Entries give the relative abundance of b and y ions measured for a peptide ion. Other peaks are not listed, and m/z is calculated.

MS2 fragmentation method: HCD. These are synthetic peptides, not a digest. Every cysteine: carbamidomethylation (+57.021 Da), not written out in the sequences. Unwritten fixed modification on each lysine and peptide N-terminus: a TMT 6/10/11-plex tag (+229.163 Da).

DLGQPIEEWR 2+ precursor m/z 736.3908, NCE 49
175.12	77.00 = y1
345.20	100.00 = b1
361.20	48.00 = y2
458.28	22.00 = b2
490.24	6.00 = y3
515.30	37.99 = b3
619.28	2.00 = y4
643.36	38.99 = b4
740.41	2.00 = b5
829.42	4.00 = y6
853.50	1.00 = b6
1127.58	3.00 = y9

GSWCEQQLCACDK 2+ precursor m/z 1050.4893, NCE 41
287.19	30.00 = b1
374.22	52.00 = b2
376.28	100.00 = y1
491.30	14.00 = y2
560.30	30.00 = b3
651.33	23.00 = y3
720.33	29.00 = b4
722.37	17.00 = y4
849.38	35.01 = b5
882.40	21.00 = y5
977.43	31.01 = b6
995.49	15.00 = y6
1105.49	26.00 = b7
1123.54	3.00 = y7
1218.58	6.00 = b8
1251.60	3.00 = y8

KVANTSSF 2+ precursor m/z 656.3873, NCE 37
166.09	23.00 = y1
253.12	22.00 = y2
340.15	2.00 = y3
436.29	87.01 = b4²⁺
486.82	83.98 = b5²⁺
530.33	100.00 = b6²⁺
573.85	46.00 = b7²⁺
587.43	32.01 = b1
686.50	17.00 = b2
757.53	15.00 = b3
871.58	33.01 = b4
972.62	12.00 = b5
1059.66	6.00 = b6

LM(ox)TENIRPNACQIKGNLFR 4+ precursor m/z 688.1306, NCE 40
175.12	85.16 = y1
322.19	8.11 = y2
343.25	44.60 = b1
435.27	6.76 = y3
479.27	2.70 = y10³⁺
482.30	5.40 = y6²⁺
490.29	6.76 = b2
538.84	6.76 = y7²⁺
549.31	5.40 = y4
549.64	4.05 = y12³⁺
552.31	5.40 = b7²⁺
591.34	6.76 = b3
602.87	6.76 = y8²⁺
606.34	21.62 = y5
639.37	6.76 = y14³⁺
677.38	17.57 = y15³⁺
682.89	10.81 = y9²⁺
693.37	5.40 = b10²⁺
715.40	5.40 = b14³⁺
718.41	16.21 = y10²⁺
720.40	59.47 = y16³⁺
734.40	2.70 = b15³⁺
754.08	13.51 = y17³⁺
772.42	14.87 = b16³⁺
775.43	17.57 = y11²⁺
810.11	4.05 = b17³⁺
823.95	100.00 = y12²⁺
834.42	12.16 = b5
947.51	6.76 = b6
958.55	4.05 = y14²⁺
963.59	9.46 = y6
1015.57	5.40 = y15²⁺
1080.09	6.76 = y16²⁺
1130.61	5.40 = y17²⁺

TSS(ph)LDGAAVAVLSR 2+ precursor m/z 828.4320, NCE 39
175.12	42.99 = y1
262.15	10.00 = y2
331.22	40.99 = b1
375.24	11.00 = y3
418.25	18.01 = b2
474.30	9.00 = y4
545.34	14.00 = y5
644.41	7.00 = y6
786.48	6.00 = y8
813.36	10.00 = b5
843.50	100.00 = y9
870.38	3.00 = b6
941.42	3.00 = b7
958.53	15.00 = y10
1012.45	10.00 = b8
1071.62	15.00 = y11
1111.52	2.00 = b9
1182.56	2.00 = b10

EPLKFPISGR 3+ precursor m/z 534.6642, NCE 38
175.12	20.00 = y1
232.14	4.00 = y2
265.16	1.00 = y5²⁺
319.17	5.00 = y3
359.21	50.98 = b1
432.26	1.00 = y4
456.27	3.00 = b2
463.81	48.00 = b4²⁺
517.32	6.00 = y7²⁺
529.31	28.00 = y5
537.34	60.99 = b5²⁺
569.35	3.00 = b3
573.86	3.00 = y8²⁺
585.87	6.00 = b6²⁺
622.39	100.00 = y9²⁺
642.41	17.00 = b7²⁺
676.38	9.00 = y6
685.93	8.00 = b8²⁺
714.44	13.00 = b9²⁺

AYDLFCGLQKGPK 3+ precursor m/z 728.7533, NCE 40
301.21	34.01 = b1
376.28	38.99 = y1
444.31	7.00 = y4²⁺
464.27	16.00 = b2
473.33	35.01 = y2
508.34	10.00 = y5²⁺
530.35	49.00 = y3
564.88	4.00 = y6²⁺
579.30	100.00 = b3
593.39	10.00 = y7²⁺
673.40	14.00 = y8²⁺
692.38	40.99 = b4
746.94	9.00 = y9²⁺
803.48	13.00 = y10²⁺
827.96	9.00 = b10²⁺
839.45	21.00 = b5
856.47	8.00 = b11²⁺
860.99	6.00 = y11²⁺
887.61	14.00 = y4
942.53	6.00 = y12²⁺
999.48	11.00 = b6
1056.50	22.00 = b7
1128.75	2.00 = y6
1169.59	13.00 = b8
1185.77	8.00 = y7
1297.64	12.00 = b9
1345.80	7.00 = y8
1492.87	3.00 = y9

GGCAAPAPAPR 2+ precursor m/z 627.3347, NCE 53
175.12	42.11 = y1
256.15	13.16 = y5²⁺
272.17	26.32 = y2
287.19	10.53 = b1
344.21	11.84 = b2
440.26	14.48 = y4
504.24	69.73 = b3
575.28	100.00 = b4
608.35	15.78 = y6
646.32	90.77 = b5
679.39	6.58 = y7
743.37	6.58 = b6
814.41	14.48 = b7

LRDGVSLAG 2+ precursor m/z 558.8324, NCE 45
147.08	46.00 = y2
260.16	2.00 = y3
336.21	42.99 = b4²⁺
343.25	18.01 = b1
385.74	23.00 = b5²⁺
429.26	100.00 = b6²⁺
485.80	24.00 = b7²⁺
499.36	7.00 = b2
521.32	6.00 = b8²⁺
614.38	7.00 = b3
671.40	14.00 = b4
770.47	12.00 = b5
774.41	4.00 = y8
857.50	31.01 = b6
970.59	4.00 = b7

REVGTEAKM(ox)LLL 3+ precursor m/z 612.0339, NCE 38
132.10	34.20 = y1
193.64	7.90 = b1²⁺
245.19	76.33 = y2
258.16	34.20 = b2²⁺
307.69	7.90 = b3²⁺
336.21	13.15 = b4²⁺
386.27	13.15 = b1
386.73	21.05 = b5²⁺
451.25	92.11 = b6²⁺
486.77	28.95 = b7²⁺
505.31	5.26 = y4
515.31	21.05 = b2
614.38	7.90 = b3
665.40	100.00 = b8²⁺
671.40	18.42 = b4
738.92	44.73 = b9²⁺
772.45	7.90 = b5
795.46	18.42 = b10²⁺
901.49	15.79 = b6
972.53	10.53 = b7

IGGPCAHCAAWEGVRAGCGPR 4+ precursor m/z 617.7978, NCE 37
175.12	43.99 = y1
272.17	9.00 = y2
329.19	5.00 = y3
343.25	18.99 = b1
400.28	16.00 = b2
457.30	100.00 = b3
461.74	16.00 = b7²⁺
465.24	34.01 = y9²⁺
529.76	4.00 = y10²⁺
541.76	13.00 = b8²⁺
546.25	10.00 = y5
554.35	4.00 = b4
561.92	6.00 = y15³⁺
577.28	10.00 = b9²⁺
612.79	11.00 = b10²⁺
617.28	23.00 = y6
622.80	11.00 = y11²⁺
658.32	20.00 = y12²⁺
693.84	48.00 = y13²⁺
714.38	52.00 = b5
765.36	5.00 = b20³⁺
773.38	4.00 = y7
773.85	77.98 = y14²⁺
785.42	50.00 = b6
842.38	17.00 = y15²⁺
877.90	5.00 = y16²⁺
922.48	5.00 = b7
957.92	4.00 = y17²⁺

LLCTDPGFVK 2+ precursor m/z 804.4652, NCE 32
343.25	23.29 = b1
376.28	20.54 = y1
456.34	16.44 = b2
475.34	8.22 = y2
616.37	8.22 = b3
622.41	2.74 = y3
679.43	2.74 = y4
717.42	5.48 = b4
776.49	100.00 = y5
832.44	83.54 = b5
891.51	4.11 = y6
986.52	2.74 = b7
992.56	5.48 = y7
1133.59	5.48 = b8
1152.59	8.22 = y8
1232.65	5.48 = b9
1265.68	8.22 = y9

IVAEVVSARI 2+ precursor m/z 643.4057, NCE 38
132.10	3.00 = y1
288.20	7.00 = y2
343.25	100.00 = b1
359.24	6.00 = y3
442.32	46.00 = b2
446.27	10.00 = y4
513.36	25.00 = b3
545.34	8.00 = y5
577.86	45.00 = b9²⁺
642.40	91.02 = b4
644.41	37.99 = y6
741.47	79.98 = b5
773.45	17.00 = y7
840.54	31.01 = b6
844.49	45.00 = y8
927.57	14.00 = b7
943.56	85.01 = y9
998.61	5.00 = b8

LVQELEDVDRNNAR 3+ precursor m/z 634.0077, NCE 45
175.12	74.02 = y1
246.16	16.00 = y2
315.68	49.00 = y5²⁺
343.25	100.00 = b1
360.20	14.00 = y3
373.19	4.00 = y6²⁺
422.72	42.99 = y7²⁺
442.32	96.00 = b2
474.24	40.99 = y4
480.24	9.00 = y8²⁺
544.76	1.00 = y9²⁺
570.38	68.02 = b3
601.30	6.00 = y10²⁺
630.34	9.00 = y5
665.82	1.00 = y11²⁺
699.42	66.02 = b4
729.85	2.00 = y12²⁺
779.38	3.00 = y13²⁺
812.51	8.00 = b5
1056.58	8.00 = b7